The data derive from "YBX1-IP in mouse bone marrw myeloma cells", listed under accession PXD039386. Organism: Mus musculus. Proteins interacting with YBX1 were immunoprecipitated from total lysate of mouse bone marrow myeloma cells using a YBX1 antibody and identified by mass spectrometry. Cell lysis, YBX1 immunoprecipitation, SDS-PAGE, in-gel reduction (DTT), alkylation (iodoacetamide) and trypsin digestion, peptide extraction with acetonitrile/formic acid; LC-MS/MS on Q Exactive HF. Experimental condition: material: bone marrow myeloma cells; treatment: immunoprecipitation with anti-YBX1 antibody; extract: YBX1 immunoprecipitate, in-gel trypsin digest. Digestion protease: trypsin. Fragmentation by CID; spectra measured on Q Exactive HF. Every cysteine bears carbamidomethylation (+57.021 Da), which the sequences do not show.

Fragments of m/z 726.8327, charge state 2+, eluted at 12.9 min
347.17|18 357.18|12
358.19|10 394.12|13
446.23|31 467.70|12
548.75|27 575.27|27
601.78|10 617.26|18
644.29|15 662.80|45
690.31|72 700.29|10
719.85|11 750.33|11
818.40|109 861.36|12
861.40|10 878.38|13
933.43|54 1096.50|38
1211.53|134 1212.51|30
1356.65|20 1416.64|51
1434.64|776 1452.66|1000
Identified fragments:
y(3)	347.17
y(4)	446.23
y(5)	575.27
y(6)	690.31
y(7)	818.40
y(8)	933.43
y(9)	1096.50
y(9)++	548.75
y(10)	1211.53
y(11)++	662.80
b(3)	357.18
b(7)	878.38
b(5)-H2O	617.26
b(7)-NH3	861.36
p	1452.66
int. DYD	394.12
Sequence: QLDYDKDEVGDR
Confidence: 0.99
Chemical formula: C60H93N17O25
Precursor mass error: -1.4 ppm
Bond coverage: 9 of 11
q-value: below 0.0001
Source protein: Thrombospondin-2 (Thbs2, Q03350)
Location: 764-775